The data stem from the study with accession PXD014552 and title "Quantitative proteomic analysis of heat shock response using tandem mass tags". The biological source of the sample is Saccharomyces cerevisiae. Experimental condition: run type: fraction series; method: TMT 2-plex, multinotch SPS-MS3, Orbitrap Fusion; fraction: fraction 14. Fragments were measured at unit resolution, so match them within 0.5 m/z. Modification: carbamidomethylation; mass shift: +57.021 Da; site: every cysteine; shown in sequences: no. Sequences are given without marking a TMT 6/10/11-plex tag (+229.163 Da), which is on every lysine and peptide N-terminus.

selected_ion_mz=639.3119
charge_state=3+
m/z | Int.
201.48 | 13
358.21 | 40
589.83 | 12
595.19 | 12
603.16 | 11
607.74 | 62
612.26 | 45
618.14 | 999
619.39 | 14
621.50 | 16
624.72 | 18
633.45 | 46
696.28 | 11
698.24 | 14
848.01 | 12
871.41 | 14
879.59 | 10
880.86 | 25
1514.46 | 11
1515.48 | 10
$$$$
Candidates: unknown